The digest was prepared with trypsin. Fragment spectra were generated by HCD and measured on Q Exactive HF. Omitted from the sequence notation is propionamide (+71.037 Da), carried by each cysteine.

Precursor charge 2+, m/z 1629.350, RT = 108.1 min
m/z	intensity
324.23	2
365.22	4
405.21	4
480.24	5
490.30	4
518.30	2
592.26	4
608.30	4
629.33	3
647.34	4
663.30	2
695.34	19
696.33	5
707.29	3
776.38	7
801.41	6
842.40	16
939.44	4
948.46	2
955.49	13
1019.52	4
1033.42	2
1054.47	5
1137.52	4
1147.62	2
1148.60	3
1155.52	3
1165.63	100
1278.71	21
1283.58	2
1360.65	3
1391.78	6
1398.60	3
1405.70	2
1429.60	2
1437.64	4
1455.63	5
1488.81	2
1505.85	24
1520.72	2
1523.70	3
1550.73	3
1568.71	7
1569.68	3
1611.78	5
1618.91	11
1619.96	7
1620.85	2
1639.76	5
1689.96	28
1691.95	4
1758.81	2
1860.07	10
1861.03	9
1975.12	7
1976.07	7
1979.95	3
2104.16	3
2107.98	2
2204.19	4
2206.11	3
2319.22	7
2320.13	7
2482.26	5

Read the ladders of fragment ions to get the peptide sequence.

The precursor is at m/z 1629.350, its charge is 2+, and its neutral mass is 3256.685 Da.

y ions read from the C-terminal end; the starting point is water plus a proton (19.018):
y? 365.22: +346.20 = an open gap
y? 480.24: +115.02 = D
y? 608.30: +128.06 = Q
y? 695.34: +87.04 = S
y? 842.40: +147.06 = F
y? 955.49: +113.09 = L/I
y? 1165.63: +210.14 = a gap consistent with L/I + P
y? 1278.71: +113.08 = L/I
y? 1391.78: +113.07 = L/I
y? 1618.91: +227.13 = a gap consistent with A + R, or L/I + N, or Q + V
y? 1689.96: +71.05 = A
y? 1860.07: +170.11 = a gap consistent with A + V, or G + L/I
y? 1975.12: +115.05 = D
Step from the final y ion to the whole peptide (MH+): 1282.57 = an open gap

b ions, from the N-terminus, starting at a proton (1.007):
b? 405.21: +404.20 = an open gap
b? 518.30: +113.09 = L/I
b? 647.34: +129.04 = E
b? 776.38: +129.04 = E
b? 939.44: +163.06 = Y
b? 1054.47: +115.03 = D
b? 1155.52: +101.05 = T
b? 1283.58: +128.06 = Q
b? 1398.60: +115.02 = D
b? 1455.63: +57.03 = G
b? 1568.71: +113.08 = L/I
b? 1639.76: +71.05 = A
b? 1979.95: +340.19 = an open gap

These steps get as far as [gap 404.20]LEEYDTQDGLA[gap 227.13]LL[gap 210.14]LFSQD[gap 346.20], leaving the gaps open. L stands for leucine or isoleucine, which have the same mass.

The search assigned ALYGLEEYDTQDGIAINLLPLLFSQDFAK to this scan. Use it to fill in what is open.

The gap of 404.20 is ALYG, calculated 404.206.
The gap of 227.13 is IN, calculated 227.127.
The gap of 210.14 is PL, calculated 210.137.
The gap of 346.20 is FAK, calculated 346.200.
The peptide's calculated mass is 3256.654 Da.

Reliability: very likely
Ion assignments: 365.22 y3, 480.24 y4, 608.30 y5, 695.34 y6, 842.40 y7, 955.49 y8, 1165.63 y10, 1278.71 y11, 1391.78 y12, 1505.85 y13, 1618.91 y14, 1689.96 y15, 1860.07 y17, 1975.12 y18, 2204.19 y20, 2319.22 y21, 2482.26 y22, 405.21 b4, 518.30 b5, 647.34 b6, 776.38 b7, 939.44 b8, 1054.47 b9, 1155.52 b10, 1283.58 b11, 1398.60 b12, 1455.63 b13, 1568.71 b14, 1639.76 b15, 1979.95 b18, 1147.62 y10-H2O, 1148.60 y10-NH3, 1488.81 y13-NH3, 629.33 b6-H2O, 1137.52 b10-H2O, 490.30 a5, 324.23 int(LLP)